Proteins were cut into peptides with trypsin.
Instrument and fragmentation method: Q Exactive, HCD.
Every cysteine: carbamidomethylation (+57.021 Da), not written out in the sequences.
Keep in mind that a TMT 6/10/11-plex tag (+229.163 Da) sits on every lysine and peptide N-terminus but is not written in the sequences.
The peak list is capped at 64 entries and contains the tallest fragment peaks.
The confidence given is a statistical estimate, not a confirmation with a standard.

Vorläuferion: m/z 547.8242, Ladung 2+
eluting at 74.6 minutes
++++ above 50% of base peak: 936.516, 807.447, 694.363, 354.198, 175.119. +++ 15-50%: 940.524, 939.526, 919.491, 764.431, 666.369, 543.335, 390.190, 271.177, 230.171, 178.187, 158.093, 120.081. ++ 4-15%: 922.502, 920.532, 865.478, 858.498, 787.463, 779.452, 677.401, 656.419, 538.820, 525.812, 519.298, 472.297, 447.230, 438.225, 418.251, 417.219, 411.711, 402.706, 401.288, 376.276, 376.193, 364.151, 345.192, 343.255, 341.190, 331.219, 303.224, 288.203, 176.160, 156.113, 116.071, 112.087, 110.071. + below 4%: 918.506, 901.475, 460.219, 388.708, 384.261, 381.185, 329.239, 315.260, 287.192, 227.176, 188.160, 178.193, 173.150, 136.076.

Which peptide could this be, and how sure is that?
1. TSEFLLR	probable

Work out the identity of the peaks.
112.09 immonium R-NH3, 120.08 immonium F, 158.09 y1-NH3, 175.12 y1, 227.18 LL internal, 230.17 whole tag, 271.18 y2-NH3, 288.20 y2, 303.22 a1, 331.22 b1, 364.15 SEF internal, 384.26 y3-NH3, 401.29 y3, 418.25 b2, 519.30 a3, 538.82 p-H2O^2+, 666.37 a4, 677.40 y5, 694.36 b4, 764.43 y6, 779.45 a5, 807.45 b5, 920.53 b6

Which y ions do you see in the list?
y1, y2, y3, y5 and y6.

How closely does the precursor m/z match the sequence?
Theory gives m/z 547.8240; the error is then +0.4 ppm.